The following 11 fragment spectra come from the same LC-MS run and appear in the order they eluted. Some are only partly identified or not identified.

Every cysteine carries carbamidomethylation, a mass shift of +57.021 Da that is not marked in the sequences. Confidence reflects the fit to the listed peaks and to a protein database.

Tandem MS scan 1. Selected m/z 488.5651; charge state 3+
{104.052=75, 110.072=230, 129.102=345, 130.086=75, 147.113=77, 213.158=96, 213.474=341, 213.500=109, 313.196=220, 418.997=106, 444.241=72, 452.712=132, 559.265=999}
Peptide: RGVMDPNECKEK picked at isotope +1, probability 0.90
Bond coverage: 4 of 11
Identified fragments:
{104.052=75 <immonium M>, 110.072=230 <unknown>, 129.102=345 <y1-H2O>, 130.086=75 <y1-NH3>, 147.113=77 <y1>, 213.158=96 <unknown>, 213.474=341 <unknown>, 213.500=109 <unknown>, 313.196=220 <b3>, 418.997=106 <unknown>, 444.241=72 <b4>, 452.712=132 <y7^2>, 559.265=999 <b5>}

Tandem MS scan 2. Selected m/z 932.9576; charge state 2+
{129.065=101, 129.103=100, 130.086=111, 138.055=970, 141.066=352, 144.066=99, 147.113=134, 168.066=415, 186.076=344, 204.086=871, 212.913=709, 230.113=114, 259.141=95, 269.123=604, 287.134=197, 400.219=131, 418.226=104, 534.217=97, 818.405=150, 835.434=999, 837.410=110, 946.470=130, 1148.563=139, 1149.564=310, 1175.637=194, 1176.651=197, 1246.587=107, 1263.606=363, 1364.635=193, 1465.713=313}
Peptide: GTQLTTN[+0.9840]GQQPGTYNGVK, probability 0.70; alternatively GTQLTTNGQ[+0.9840]QPGTYNGVK, probability 0.15
Identified fragments (best match):
{129.065=101 <unknown>, 129.103=100 <y1-H2O>, 130.086=111 <y1-NH3>, 138.055=970 <unknown>, 141.066=352 <b2-H2O>, 144.066=99 <unknown>, 147.113=134 <y1>, 168.066=415 <unknown>, 186.076=344 <unknown>, 204.086=871 <unknown>, 212.913=709 <unknown>, 230.113=114 <int. TQ>, 259.141=95 <a3>, 269.123=604 <b3-H2O>, 287.134=197 <b3>, 400.219=131 <b4>, 418.226=104 <unknown>, 534.217=97 <unknown>, 818.405=150 <y8-NH3>, 835.434=999 <y8>, 837.410=110 <unknown>, 946.470=130 <y9-NH3>, 1148.563=139 <y11>, 1149.564=310 <unknown>, 1175.637=194 <unknown>, 1176.651=197 <unknown>, 1246.587=107 <y12-NH3>, 1263.606=363 <y12>, 1364.635=193 <y13>, 1465.713=313 <y14>}

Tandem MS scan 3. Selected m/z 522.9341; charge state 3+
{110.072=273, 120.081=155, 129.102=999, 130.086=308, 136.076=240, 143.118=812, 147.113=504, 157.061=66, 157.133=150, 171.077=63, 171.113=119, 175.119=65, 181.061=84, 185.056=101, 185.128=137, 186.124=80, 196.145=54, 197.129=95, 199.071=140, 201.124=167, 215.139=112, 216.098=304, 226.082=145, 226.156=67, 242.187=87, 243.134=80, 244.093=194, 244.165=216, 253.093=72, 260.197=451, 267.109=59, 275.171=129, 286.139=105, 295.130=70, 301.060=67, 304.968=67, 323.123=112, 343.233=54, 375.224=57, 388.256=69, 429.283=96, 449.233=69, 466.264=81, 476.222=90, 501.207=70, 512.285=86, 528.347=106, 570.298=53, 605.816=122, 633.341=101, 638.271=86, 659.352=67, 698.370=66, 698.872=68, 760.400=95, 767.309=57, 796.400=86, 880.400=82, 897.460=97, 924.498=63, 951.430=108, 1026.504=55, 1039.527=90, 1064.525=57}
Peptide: NELALETLLKEIK with an iron(III) ion in place of three protons (+52.911 Da); the site is not settled, probability 0.90
Identified fragments:
{110.072=273 <unknown>, 120.081=155 <unknown>, 129.102=999 <y1-H2O>, 130.086=308 <y1-NH3>, 136.076=240 <unknown>, 143.118=812 <unknown>, 147.113=504 <y1>, 157.061=66 <unknown>, 157.133=150 <unknown>, 171.077=63 <unknown>, 171.113=119 <unknown>, 175.119=65 <unknown>, 181.061=84 <unknown>, 185.056=101 <unknown>, 185.128=137 <unknown>, 186.124=80 <unknown>, 196.145=54 <unknown>, 197.129=95 <unknown>, 199.071=140 <unknown>, 201.124=167 <unknown>, 215.139=112 <unknown>, 216.098=304 <a2>, 226.082=145 <b2-H2O>, 226.156=67 <unknown>, 242.187=87 <y2-H2O>, 243.134=80 <unknown>, 244.093=194 <b2>, 244.165=216 <unknown>, 253.093=72 <unknown>, 260.197=451 <y2>, 267.109=59 <unknown>, 275.171=129 <unknown>, 286.139=105 <unknown>, 295.130=70 <unknown>, 301.060=67 <unknown>, 304.968=67 <unknown>, 323.123=112 <unknown>, 343.233=54 <unknown>, 375.224=57 <unknown>, 388.256=69 <unknown>, 429.283=96 <unknown>, 449.233=69 <y7^2>, 466.264=81 <unknown>, 476.222=90 <unknown>, 501.207=70 <unknown>, 512.285=86 <unknown>, 528.347=106 <unknown>, 570.298=53 <y9^2>, 605.816=122 <y10^2>, 633.341=101 <unknown>, 638.271=86 <unknown>, 659.352=67 <unknown>, 698.370=66 <unknown>, 698.872=68 <unknown>, 760.400=95 <unknown>, 767.309=57 <unknown>, 796.400=86 <unknown>, 880.400=82 <unknown>, 897.460=97 <y7>, 924.498=63 <unknown>, 951.430=108 <unknown>, 1026.504=55 <y8>, 1039.527=90 <unknown>, 1064.525=57 <unknown>}

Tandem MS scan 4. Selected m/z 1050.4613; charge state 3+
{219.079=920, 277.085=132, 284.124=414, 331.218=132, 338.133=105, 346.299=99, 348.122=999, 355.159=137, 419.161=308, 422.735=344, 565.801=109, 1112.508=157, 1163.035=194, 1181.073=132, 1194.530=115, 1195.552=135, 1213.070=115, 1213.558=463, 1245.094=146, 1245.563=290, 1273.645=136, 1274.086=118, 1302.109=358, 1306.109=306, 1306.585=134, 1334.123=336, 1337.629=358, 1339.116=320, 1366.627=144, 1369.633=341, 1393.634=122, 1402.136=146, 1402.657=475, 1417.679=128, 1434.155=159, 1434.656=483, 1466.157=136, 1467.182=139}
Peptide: AM[+15.9949]EAGGQTTFCLQM[+31.9898]ENMASQASPSIERR, probability 0.20; alternatively AM[+15.9949]EAGGQTTFCLQMENM[+31.9898]ASQASPSIERR, probability 0.15
Identified fragments (best match):
{219.079=920 <b2>, 277.085=132 <unknown>, 284.124=414 <b3-CH4SO>, 331.218=132 <y2>, 338.133=105 <unknown>, 346.299=99 <unknown>, 348.122=999 <b3>, 355.159=137 <b4-CH4SO>, 419.161=308 <b4>, 422.735=344 <y7^2>, 565.801=109 <y10^2>, 1112.508=157 <unknown>, 1163.035=194 <unknown>, 1181.073=132 <unknown>, 1194.530=115 <y20^2>, 1195.552=135 <unknown>, 1213.070=115 <unknown>, 1213.558=463 <unknown>, 1245.094=146 <unknown>, 1245.563=290 <unknown>, 1273.645=136 <unknown>, 1274.086=118 <unknown>, 1302.109=358 <unknown>, 1306.109=306 <unknown>, 1306.585=134 <unknown>, 1334.123=336 <unknown>, 1337.629=358 <y23^2>, 1339.116=320 <unknown>, 1366.627=144 <unknown>, 1369.633=341 <unknown>, 1393.634=122 <unknown>, 1402.136=146 <unknown>, 1402.657=475 <unknown>, 1417.679=128 <unknown>, 1434.155=159 <unknown>, 1434.656=483 <unknown>, 1466.157=136 <y26^2>, 1467.182=139 <unknown>}

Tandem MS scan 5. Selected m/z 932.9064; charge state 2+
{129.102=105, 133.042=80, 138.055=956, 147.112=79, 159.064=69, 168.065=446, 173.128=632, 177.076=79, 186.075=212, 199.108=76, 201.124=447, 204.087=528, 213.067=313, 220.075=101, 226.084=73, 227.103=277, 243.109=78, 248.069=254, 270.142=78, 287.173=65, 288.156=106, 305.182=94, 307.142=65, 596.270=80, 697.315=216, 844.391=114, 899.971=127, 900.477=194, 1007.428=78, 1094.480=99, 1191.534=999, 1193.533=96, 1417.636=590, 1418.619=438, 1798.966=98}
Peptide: TVSCPEPSYFSTTTCK, probability 0.99
Precursor error: -2.0 ppm | Bond coverage: 9 of 15
Identified fragments:
{129.102=105 <y1-H2O>, 133.042=80 <immonium C(cam)>, 138.055=956 <unknown>, 147.112=79 <y1>, 159.064=69 <unknown>, 168.065=446 <unknown>, 173.128=632 <a2>, 177.076=79 <unknown>, 186.075=212 <unknown>, 199.108=76 <int. PE-CO>, 201.124=447 <b2>, 204.087=528 <unknown>, 213.067=313 <unknown>, 220.075=101 <int. SC-CO>, 226.084=73 <unknown>, 227.103=277 <int. PE>, 243.109=78 <unknown>, 248.069=254 <int. SC>, 270.142=78 <b3-H2O>, 287.173=65 <unknown>, 288.156=106 <b3>, 305.182=94 <unknown>, 307.142=65 <y2>, 596.270=80 <y10^2>, 697.315=216 <y6>, 844.391=114 <y7>, 899.971=127 <unknown>, 900.477=194 <unknown>, 1007.428=78 <unknown>, 1094.480=99 <y9>, 1191.534=999 <y10>, 1193.533=96 <unknown>, 1417.636=590 <y12>, 1418.619=438 <unknown>, 1798.966=98 <unknown>}

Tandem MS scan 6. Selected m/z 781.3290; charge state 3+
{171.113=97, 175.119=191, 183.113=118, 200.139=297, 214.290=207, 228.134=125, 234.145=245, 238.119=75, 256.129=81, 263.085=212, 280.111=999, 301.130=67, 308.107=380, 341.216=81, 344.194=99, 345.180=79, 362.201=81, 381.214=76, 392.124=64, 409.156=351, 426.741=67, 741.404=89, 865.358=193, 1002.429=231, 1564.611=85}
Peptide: CFTPTGIDCTWHDECVQSK picked at isotope +1, probability 0.90
Bond coverage: 7 of 18
Identified fragments:
{171.113=97 <int. GI>, 175.119=191 <unknown>, 183.113=118 <unknown>, 200.139=297 <int. VQ-CO>, 214.290=207 <unknown>, 228.134=125 <int. VQ>, 234.145=245 <y2>, 238.119=75 <int. PTG-H2O>, 256.129=81 <int. PTG>, 263.085=212 <unknown>, 280.111=999 <a2>, 301.130=67 <unknown>, 308.107=380 <b2>, 341.216=81 <unknown>, 344.194=99 <y3-H2O>, 345.180=79 <y3-NH3>, 362.201=81 <y3>, 381.214=76 <unknown>, 392.124=64 <unknown>, 409.156=351 <b3>, 426.741=67 <unknown>, 741.404=89 <unknown>, 865.358=193 <y7>, 1002.429=231 <y8>, 1564.611=85 <y12>}

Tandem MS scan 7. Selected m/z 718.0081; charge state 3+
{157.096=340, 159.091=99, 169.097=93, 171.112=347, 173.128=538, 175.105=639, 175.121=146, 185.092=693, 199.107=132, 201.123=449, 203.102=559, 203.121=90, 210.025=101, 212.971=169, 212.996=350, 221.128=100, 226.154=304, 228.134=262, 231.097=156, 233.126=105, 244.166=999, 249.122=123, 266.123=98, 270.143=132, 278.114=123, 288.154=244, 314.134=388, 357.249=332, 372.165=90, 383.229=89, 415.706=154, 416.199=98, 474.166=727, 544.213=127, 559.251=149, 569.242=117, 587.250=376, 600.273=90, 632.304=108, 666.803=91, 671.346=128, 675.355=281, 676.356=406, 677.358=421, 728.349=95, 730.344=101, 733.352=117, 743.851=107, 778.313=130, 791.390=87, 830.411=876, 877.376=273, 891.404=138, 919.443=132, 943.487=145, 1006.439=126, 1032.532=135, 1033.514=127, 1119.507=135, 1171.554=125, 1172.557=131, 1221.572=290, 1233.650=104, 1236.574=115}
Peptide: TTEVSFHQYDLPTCDLPK picked at isotope +1, probability 0.99
Bond coverage: 9 of 17
Identified fragments:
{157.096=340 <unknown>, 159.091=99 <unknown>, 169.097=93 <unknown>, 171.112=347 <unknown>, 173.128=538 <unknown>, 175.105=639 <a2>, 175.121=146 <unknown>, 185.092=693 <b2-H2O>, 199.107=132 <unknown>, 201.123=449 <unknown>, 203.102=559 <b2>, 203.121=90 <unknown>, 210.025=101 <unknown>, 212.971=169 <unknown>, 212.996=350 <unknown>, 221.128=100 <unknown>, 226.154=304 <y2-H2O>, 228.134=262 <unknown>, 231.097=156 <unknown>, 233.126=105 <unknown>, 244.166=999 <y2>, 249.122=123 <unknown>, 266.123=98 <unknown>, 270.143=132 <unknown>, 278.114=123 <unknown>, 288.154=244 <unknown>, 314.134=388 <b3-H2O>, 357.249=332 <y3>, 372.165=90 <int. SFH>, 383.229=89 <unknown>, 415.706=154 <y7^2>, 416.199=98 <unknown>, 474.166=727 <int. PTCD>, 544.213=127 <int. HQYD>, 559.251=149 <unknown>, 569.242=117 <unknown>, 587.250=376 <int. PTCDL>, 600.273=90 <unknown>, 632.304=108 <y5>, 666.803=91 <y11-NH3^2>, 671.346=128 <unknown>, 675.355=281 <unknown>, 676.356=406 <unknown>, 677.358=421 <unknown>, 728.349=95 <unknown>, 730.344=101 <unknown>, 733.352=117 <y6>, 743.851=107 <y12^2>, 778.313=130 <unknown>, 791.390=87 <unknown>, 830.411=876 <y7>, 877.376=273 <unknown>, 891.404=138 <unknown>, 919.443=132 <unknown>, 943.487=145 <y8>, 1006.439=126 <unknown>, 1032.532=135 <unknown>, 1033.514=127 <unknown>, 1119.507=135 <unknown>, 1171.554=125 <unknown>, 1172.557=131 <unknown>, 1221.572=290 <y10>, 1233.650=104 <unknown>, 1236.574=115 <unknown>}

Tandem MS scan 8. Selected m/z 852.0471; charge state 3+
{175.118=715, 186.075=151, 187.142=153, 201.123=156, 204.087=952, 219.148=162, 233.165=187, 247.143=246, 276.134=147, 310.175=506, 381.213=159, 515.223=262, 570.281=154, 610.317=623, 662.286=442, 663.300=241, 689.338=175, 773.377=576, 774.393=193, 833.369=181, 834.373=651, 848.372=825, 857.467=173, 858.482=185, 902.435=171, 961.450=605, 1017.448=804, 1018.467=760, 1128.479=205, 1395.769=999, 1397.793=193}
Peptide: YDVHFWIGSESSQDEYGTAAYK picked at isotope +1, probability 0.99
Bond coverage: 11 of 21
Identified fragments:
{175.118=715 <unknown>, 186.075=151 <unknown>, 187.142=153 <unknown>, 201.123=156 <unknown>, 204.087=952 <unknown>, 219.148=162 <unknown>, 233.165=187 <unknown>, 247.143=246 <unknown>, 276.134=147 <unknown>, 310.175=506 <y2>, 381.213=159 <y3>, 515.223=262 <b4>, 570.281=154 <int. VHFW>, 610.317=623 <y6>, 662.286=442 <b5>, 663.300=241 <unknown>, 689.338=175 <unknown>, 773.377=576 <y7>, 774.393=193 <unknown>, 833.369=181 <unknown>, 834.373=651 <unknown>, 848.372=825 <b6>, 857.467=173 <unknown>, 858.482=185 <unknown>, 902.435=171 <y8>, 961.450=605 <b7>, 1017.448=804 <y9>, 1018.467=760 <b8>, 1128.479=205 <y10-NH3>, 1395.769=999 <unknown>, 1397.793=193 <unknown>}

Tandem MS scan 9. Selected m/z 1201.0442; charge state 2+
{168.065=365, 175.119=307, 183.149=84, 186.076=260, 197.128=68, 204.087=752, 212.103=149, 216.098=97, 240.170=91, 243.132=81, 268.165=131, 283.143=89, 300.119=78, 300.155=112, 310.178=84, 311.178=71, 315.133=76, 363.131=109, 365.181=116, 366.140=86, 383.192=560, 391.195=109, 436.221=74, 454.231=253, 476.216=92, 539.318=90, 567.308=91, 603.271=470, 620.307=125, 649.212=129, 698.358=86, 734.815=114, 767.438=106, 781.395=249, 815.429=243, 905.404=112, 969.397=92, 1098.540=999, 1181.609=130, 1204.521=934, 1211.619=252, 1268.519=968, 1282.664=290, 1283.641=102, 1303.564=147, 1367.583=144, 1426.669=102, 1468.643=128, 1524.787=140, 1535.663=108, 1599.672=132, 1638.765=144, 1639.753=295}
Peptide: FSPGIDALMTVPSDM[+15.9949]SDYFYK picked at isotope +1, probability 0.90
Bond coverage: 7 of 20
Identified fragments:
{168.065=365 <unknown>, 175.119=307 <unknown>, 183.149=84 <unknown>, 186.076=260 <unknown>, 197.128=68 <unknown>, 204.087=752 <unknown>, 212.103=149 <unknown>, 216.098=97 <unknown>, 240.170=91 <unknown>, 243.132=81 <unknown>, 268.165=131 <int. PGI>, 283.143=89 <unknown>, 300.119=78 <int. PSD>, 300.155=112 <int. IDA>, 310.178=84 <y2>, 311.178=71 <unknown>, 315.133=76 <unknown>, 363.131=109 <unknown>, 365.181=116 <unknown>, 366.140=86 <unknown>, 383.192=560 <int. PGID>, 391.195=109 <unknown>, 436.221=74 <unknown>, 454.231=253 <int. PGIDA>, 476.216=92 <unknown>, 539.318=90 <unknown>, 567.308=91 <unknown>, 603.271=470 <y4-NH3>, 620.307=125 <y4>, 649.212=129 <int. PSDM[+15.9949]SD>, 698.358=86 <unknown>, 734.815=114 <y12^2>, 767.438=106 <unknown>, 781.395=249 <unknown>, 815.429=243 <unknown>, 905.404=112 <y7-CH4SO>, 969.397=92 <y7>, 1098.540=999 <unknown>, 1181.609=130 <unknown>, 1204.521=934 <y10-CH4SO>, 1211.619=252 <b12-H2O>, 1268.519=968 <y10>, 1282.664=290 <unknown>, 1283.641=102 <unknown>, 1303.564=147 <unknown>, 1367.583=144 <y11>, 1426.669=102 <unknown>, 1468.643=128 <y12>, 1524.787=140 <unknown>, 1535.663=108 <unknown>, 1599.672=132 <y13>, 1638.765=144 <unknown>, 1639.753=295 <unknown>}

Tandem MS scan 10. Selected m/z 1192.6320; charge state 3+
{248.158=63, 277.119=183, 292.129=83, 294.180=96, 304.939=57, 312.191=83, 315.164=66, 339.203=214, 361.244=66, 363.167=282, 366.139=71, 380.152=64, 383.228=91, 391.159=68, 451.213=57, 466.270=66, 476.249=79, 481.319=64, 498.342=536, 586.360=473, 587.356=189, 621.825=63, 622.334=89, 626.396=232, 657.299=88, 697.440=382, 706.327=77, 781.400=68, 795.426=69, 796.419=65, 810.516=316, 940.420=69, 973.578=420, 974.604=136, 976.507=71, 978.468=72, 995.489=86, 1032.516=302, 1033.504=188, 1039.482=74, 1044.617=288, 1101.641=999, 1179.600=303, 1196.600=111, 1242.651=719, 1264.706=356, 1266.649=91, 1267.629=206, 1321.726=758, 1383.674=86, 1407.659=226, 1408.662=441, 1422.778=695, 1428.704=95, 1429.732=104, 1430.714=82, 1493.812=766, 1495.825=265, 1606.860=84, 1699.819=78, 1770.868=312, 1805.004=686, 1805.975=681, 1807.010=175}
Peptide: GEGFLGYVDKIGTAYQAPTIATGYGAYIAQPLLR picked at isotope +1, probability 0.90
Bond coverage: 15 of 33
Identified fragments:
{248.158=63 <unknown>, 277.119=183 <unknown>, 292.129=83 <int. YQ>, 294.180=96 <int. PTI-H2O>, 304.939=57 <unknown>, 312.191=83 <int. PTI>, 315.164=66 <unknown>, 339.203=214 <int. QPL>, 361.244=66 <unknown>, 363.167=282 <a4>, 366.139=71 <unknown>, 380.152=64 <unknown>, 383.228=91 <int. APTI>, 391.159=68 <b4>, 451.213=57 <unknown>, 466.270=66 <unknown>, 476.249=79 <int. YIAQ>, 481.319=64 <y4-NH3>, 498.342=536 <y4>, 586.360=473 <unknown>, 587.356=189 <unknown>, 621.825=63 <unknown>, 622.334=89 <unknown>, 626.396=232 <y5>, 657.299=88 <unknown>, 697.440=382 <y6>, 706.327=77 <b7-H2O>, 781.400=68 <unknown>, 795.426=69 <y15-NH3^2>, 796.419=65 <unknown>, 810.516=316 <y7>, 940.420=69 <unknown>, 973.578=420 <y8>, 974.604=136 <unknown>, 976.507=71 <unknown>, 978.468=72 <unknown>, 995.489=86 <unknown>, 1032.516=302 <b20-H2O^2>, 1033.504=188 <unknown>, 1039.482=74 <unknown>, 1044.617=288 <y9>, 1101.641=999 <y10>, 1179.600=303 <b11>, 1196.600=111 <unknown>, 1242.651=719 <unknown>, 1264.706=356 <y11>, 1266.649=91 <unknown>, 1267.629=206 <unknown>, 1321.726=758 <y12>, 1383.674=86 <unknown>, 1407.659=226 <unknown>, 1408.662=441 <unknown>, 1422.778=695 <y13>, 1428.704=95 <unknown>, 1429.732=104 <unknown>, 1430.714=82 <b28-H2O^2>, 1493.812=766 <y14>, 1495.825=265 <unknown>, 1606.860=84 <unknown>, 1699.819=78 <b16>, 1770.868=312 <b17>, 1805.004=686 <y17>, 1805.975=681 <unknown>, 1807.010=175 <unknown>}

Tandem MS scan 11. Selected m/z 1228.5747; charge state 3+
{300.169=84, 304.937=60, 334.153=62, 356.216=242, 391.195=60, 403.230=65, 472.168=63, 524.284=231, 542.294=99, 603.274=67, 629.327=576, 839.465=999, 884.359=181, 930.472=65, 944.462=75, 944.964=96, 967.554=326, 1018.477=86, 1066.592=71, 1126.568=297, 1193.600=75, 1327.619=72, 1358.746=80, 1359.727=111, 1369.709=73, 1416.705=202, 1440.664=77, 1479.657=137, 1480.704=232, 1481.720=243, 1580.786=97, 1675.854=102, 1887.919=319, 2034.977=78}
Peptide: ELLWFYQEGASYCFPDAMDEYVKPIPEVER picked at isotope +2, probability 0.90
Bond coverage: 10 of 29
Identified fragments:
{300.169=84 <int. LW>, 304.937=60 <unknown>, 334.153=62 <int. WF>, 356.216=242 <b3>, 391.195=60 <unknown>, 403.230=65 <y3>, 472.168=63 <unknown>, 524.284=231 <b4-H2O>, 542.294=99 <b4>, 603.274=67 <unknown>, 629.327=576 <y5>, 839.465=999 <y7>, 884.359=181 <unknown>, 930.472=65 <unknown>, 944.462=75 <y16^2>, 944.964=96 <y16^2 isotope>, 967.554=326 <y8>, 1018.477=86 <unknown>, 1066.592=71 <unknown>, 1126.568=297 <unknown>, 1193.600=75 <unknown>, 1327.619=72 <unknown>, 1358.746=80 <y11>, 1359.727=111 <unknown>, 1369.709=73 <unknown>, 1416.705=202 <unknown>, 1440.664=77 <unknown>, 1479.657=137 <unknown>, 1480.704=232 <unknown>, 1481.720=243 <unknown>, 1580.786=97 <unknown>, 1675.854=102 <y14>, 1887.919=319 <y16>, 2034.977=78 <y17>}

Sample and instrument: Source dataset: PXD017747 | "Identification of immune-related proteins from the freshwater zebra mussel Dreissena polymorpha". Organism(s): Dreissena polymorpha. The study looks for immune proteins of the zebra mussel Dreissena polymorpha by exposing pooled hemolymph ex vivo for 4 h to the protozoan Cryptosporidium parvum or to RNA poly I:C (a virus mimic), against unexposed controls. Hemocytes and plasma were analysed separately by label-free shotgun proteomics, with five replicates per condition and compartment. Proteins were cut into peptides with trypsin. Which instrument? Q Exactive HF.